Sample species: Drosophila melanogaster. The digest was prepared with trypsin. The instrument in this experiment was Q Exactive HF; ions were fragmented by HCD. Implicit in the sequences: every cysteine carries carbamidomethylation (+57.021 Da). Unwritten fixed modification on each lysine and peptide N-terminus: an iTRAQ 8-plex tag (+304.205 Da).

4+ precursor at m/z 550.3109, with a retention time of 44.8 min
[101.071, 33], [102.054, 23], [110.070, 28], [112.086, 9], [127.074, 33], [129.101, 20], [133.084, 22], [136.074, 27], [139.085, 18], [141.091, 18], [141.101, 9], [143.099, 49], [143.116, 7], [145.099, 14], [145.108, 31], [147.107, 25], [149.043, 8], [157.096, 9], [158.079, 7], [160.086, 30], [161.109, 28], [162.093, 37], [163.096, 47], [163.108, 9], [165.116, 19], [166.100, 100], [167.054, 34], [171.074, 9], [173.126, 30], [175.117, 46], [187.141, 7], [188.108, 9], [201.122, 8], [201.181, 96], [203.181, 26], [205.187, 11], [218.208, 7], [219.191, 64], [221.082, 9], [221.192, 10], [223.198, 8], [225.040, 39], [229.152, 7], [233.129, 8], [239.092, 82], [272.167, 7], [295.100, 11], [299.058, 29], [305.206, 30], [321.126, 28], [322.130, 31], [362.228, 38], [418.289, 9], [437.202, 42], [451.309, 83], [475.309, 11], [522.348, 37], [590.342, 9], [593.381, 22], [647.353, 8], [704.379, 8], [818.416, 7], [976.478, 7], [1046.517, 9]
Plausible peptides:
* GLDGGNSASLSTLQAAK (good)
Modifications: only the fixed ones
Monoisotopic mass: 2197.2164 Da
Mass error: -0.9 ppm
Share of listed intensity explained: 18%
Organism: Drosophila melanogaster
Ions assigned: 451.309 y1 | 362.228 b1 | 522.348 y2 | 101.071 Q immonium | 305.206 tag ion | 593.381 y3 | 475.309 b2 | 704.379 b5 | 647.353 b4 | 818.416 b6 | 976.478 b8